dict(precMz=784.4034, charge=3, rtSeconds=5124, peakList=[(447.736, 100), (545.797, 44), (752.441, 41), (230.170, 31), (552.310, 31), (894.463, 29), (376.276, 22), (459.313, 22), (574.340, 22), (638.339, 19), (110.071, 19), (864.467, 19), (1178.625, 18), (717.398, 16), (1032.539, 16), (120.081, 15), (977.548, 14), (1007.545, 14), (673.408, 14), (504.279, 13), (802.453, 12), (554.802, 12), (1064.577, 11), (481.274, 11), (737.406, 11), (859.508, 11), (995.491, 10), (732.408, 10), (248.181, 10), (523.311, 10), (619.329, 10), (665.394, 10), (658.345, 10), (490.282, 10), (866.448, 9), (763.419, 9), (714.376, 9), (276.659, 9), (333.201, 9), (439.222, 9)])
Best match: [+229.1629]-GHGAINDLTFTEEVDM[+15.9949]K[+229.1629] (confidence 0.99)
Chemical formula: C96[13C]8H165N23[15N]2O34S
Precursor mass error: +0.1 ppm
Bonds covered: 12 of 16
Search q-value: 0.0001
From protein: Inter-alpha-trypsin inhibitor heavy chain H3 (ITIH3, A0ABI8ADJ3)
Protein positions: 514-530
Taxon: Felis catus
Order not fixed by the main ion series: G1-G3, N6-D7, F10-T11
Peak identities:
- b7++, 447.74
- b9-H2O++, 545.80
- tag ion, 230.17
- b4, 552.31
- b7, 894.46
- y1, 376.28
- y2-CH4SO, 459.31
- y3-CH4SO, 574.34
- y3, 638.34
- imm. H, 110.07
- y7-CH4SO, 1032.54
- imm. F, 120.08
- b8, 1007.55
- y4-CH4SO, 673.41
- b8++, 504.28
- y5-CH4SO, 802.45
- b9++, 554.80
- b3, 481.27
- y4, 737.41
- y6, 995.49
- y2, 523.31
- b10-H2O++, 619.33
- b5, 665.39
- y5, 866.45
- b4++, 276.66
- b5++, 333.20
- b7-NH3++, 439.22

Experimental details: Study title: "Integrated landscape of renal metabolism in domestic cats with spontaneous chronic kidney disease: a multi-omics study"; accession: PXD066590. Sample: Felis catus. Sample conditions: material: kidney medulla. Digestion protease: trypsin. Instrument for these spectra: Orbitrap Fusion Lumos.